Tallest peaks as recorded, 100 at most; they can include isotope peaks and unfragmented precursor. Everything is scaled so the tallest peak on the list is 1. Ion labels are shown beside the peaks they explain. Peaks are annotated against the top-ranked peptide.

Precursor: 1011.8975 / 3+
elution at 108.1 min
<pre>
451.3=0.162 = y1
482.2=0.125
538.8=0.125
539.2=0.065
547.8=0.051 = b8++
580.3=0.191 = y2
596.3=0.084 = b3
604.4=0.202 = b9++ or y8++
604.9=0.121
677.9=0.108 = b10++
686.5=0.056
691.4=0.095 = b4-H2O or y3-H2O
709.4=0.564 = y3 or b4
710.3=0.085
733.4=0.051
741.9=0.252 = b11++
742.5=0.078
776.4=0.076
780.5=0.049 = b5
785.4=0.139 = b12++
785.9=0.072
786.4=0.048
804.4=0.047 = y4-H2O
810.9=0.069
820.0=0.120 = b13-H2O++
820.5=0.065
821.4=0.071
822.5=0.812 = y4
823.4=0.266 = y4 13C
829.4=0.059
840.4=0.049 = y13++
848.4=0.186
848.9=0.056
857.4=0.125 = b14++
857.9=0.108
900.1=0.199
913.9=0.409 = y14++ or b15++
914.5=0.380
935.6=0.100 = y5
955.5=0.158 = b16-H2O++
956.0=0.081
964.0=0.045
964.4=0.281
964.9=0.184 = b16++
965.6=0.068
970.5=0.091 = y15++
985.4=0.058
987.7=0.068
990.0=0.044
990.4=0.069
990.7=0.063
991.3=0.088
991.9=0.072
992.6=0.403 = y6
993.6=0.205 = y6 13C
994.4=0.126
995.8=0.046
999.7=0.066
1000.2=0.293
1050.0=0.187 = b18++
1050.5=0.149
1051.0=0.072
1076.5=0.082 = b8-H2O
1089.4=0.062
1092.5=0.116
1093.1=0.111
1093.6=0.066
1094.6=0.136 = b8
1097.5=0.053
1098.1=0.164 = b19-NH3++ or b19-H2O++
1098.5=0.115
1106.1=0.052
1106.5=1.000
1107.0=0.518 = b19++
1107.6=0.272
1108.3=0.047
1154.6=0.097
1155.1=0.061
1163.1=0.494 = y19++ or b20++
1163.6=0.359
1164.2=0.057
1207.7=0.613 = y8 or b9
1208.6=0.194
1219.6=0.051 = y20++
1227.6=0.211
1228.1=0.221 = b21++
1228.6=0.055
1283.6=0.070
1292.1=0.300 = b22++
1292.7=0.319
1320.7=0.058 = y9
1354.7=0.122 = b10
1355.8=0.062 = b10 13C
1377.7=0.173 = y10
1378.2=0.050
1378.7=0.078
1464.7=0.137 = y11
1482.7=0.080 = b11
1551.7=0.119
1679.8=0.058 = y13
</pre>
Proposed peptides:
1. [TMTpro]-GPHLANSILFQSSGLTNGIIEEK[TMTpro]	0.99
Modified residues: a TMTpro tag on the N-terminus and a TMTpro tag on K23
Share of listed intensity explained: 53%
Backbone bonds with an ion: 14 of 22
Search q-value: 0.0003
Source protein: Guanine nucleotide-binding protein-like 3 (GNL3, Q9BVP2)
Organism: Homo sapiens

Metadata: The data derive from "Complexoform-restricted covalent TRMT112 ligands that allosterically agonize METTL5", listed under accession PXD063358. This sample is of Homo sapiens origin. The proteins underwent trypsin digestion. The experiment used CID for fragmentation. Fragment tolerance: 0.5 m/z.